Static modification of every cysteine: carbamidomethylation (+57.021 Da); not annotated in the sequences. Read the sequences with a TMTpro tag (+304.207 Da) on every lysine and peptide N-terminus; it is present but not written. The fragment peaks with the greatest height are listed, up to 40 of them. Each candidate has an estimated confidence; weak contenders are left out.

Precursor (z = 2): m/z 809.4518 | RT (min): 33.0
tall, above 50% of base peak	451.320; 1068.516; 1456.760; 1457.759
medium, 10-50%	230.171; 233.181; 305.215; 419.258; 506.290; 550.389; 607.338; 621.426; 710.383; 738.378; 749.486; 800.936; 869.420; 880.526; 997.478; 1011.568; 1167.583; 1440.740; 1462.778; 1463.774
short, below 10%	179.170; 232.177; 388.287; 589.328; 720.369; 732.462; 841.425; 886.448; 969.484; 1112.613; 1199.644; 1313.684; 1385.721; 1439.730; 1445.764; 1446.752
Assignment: NSTMMQAVK
Assignment confidence: firm
Other contenders: none
Molecular formula: C56[13C]14H122N14[15N]4O20S2
Theoretical neutral mass: 1616.8875 Da
Matched intensity: 64%
Backbone bonds with an ion: 8 of 8
Ions assigned: 451.32: y1; 1068.52: b7; 997.48: b6; 738.38: b4; 621.43: y3; 869.42: b5; 550.39: y2; 419.26: b1; 1167.58: b8; 305.22: tag ion; 607.34: b3; 749.49: y4; 880.53: y5; 506.29: b2; 1011.57: y6; 800.94: precursor-17^2; 710.38: a4; 1199.64: y8; 969.48: a6; 732.46: y4-17; 841.43: a5; 589.33: b3-18; 720.37: b4-18; 1112.61: y7

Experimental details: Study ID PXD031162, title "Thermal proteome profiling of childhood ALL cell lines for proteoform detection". Biological source: Homo sapiens. Conditions of this sample: material: cells; health: childhood B cell precursor acute lymphoblastic leukemia; extract: soluble protein after heat treatment; fraction: 57. Digestion enzyme: trypsin. MS/MS on Q Exactive HF, fragmentation by HCD.